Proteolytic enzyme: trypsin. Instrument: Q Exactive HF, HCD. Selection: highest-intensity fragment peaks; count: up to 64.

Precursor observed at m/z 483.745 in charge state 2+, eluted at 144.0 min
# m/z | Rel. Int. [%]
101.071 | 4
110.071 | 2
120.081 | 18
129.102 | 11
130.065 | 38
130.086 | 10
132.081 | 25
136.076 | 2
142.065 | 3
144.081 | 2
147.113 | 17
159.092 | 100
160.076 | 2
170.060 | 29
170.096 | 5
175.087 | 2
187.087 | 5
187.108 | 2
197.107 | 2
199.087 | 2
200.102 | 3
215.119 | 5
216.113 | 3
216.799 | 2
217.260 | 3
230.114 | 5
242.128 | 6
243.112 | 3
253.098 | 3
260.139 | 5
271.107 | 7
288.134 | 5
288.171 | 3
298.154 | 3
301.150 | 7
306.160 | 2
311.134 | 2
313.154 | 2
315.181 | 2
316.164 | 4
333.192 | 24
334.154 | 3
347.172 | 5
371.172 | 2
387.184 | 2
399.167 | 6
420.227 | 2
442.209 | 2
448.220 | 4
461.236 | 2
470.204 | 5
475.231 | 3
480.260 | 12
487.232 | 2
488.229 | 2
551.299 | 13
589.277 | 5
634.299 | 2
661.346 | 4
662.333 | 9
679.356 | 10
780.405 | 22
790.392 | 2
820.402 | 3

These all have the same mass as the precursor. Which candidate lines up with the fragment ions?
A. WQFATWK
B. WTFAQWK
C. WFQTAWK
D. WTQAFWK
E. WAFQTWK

WTQAFWK, listed as D. For the b and y ions, the match counts are 4 for A, 6 for B, 5 for C, 9 for D and 4 for E.

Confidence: 99%
Explained peaks: y1 at 147.113, y2 at 333.192, y3 at 480.260, y4 at 551.299, y5 at 679.356, y6 at 780.405, b2 at 288.134, b4 at 487.232, b5 at 634.299, y1-H2O at 129.102, y1-NH3 at 130.086, y2-H2O at 315.181, y2-NH3 at 316.164, y5-NH3 at 662.333, b3-NH3 at 399.167, b4-NH3 at 470.204, a2 at 260.139, parent-NH3++ at 475.231, internal-QA at 200.102, internal-TQ at 230.114, internal-TQA at 301.150, internal-FW-CO at 306.160, internal-FW at 334.154, internal-QAF at 347.172, internal-TQAF at 448.220, Imm-Q at 101.071, Imm-F at 120.081, Imm-W at 159.092